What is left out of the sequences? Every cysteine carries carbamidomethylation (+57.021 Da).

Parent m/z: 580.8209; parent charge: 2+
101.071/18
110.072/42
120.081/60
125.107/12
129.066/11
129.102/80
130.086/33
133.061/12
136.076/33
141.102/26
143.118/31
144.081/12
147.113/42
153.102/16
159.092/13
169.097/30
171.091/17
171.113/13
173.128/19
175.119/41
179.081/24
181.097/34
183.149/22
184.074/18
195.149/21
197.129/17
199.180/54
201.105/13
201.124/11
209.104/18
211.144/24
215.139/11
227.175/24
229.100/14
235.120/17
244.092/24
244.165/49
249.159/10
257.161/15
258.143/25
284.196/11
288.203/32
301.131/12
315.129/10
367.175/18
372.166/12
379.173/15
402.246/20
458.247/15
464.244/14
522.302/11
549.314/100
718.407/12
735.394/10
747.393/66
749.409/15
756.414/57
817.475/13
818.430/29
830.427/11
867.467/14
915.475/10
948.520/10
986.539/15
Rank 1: no confident match

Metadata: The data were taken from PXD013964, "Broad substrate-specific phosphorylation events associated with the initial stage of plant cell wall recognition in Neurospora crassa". Species: Neurospora crassa. Sample conditions: strain: FGSC 2489; genotype: wild type; medium: Vogel's salts, pre-grown on 2% sucrose; treatment: glucomannodextrins; dose: 2 mM; time: 2 minute. Proteins were subjected to digestion with trypsin. The data come from Q Exactive.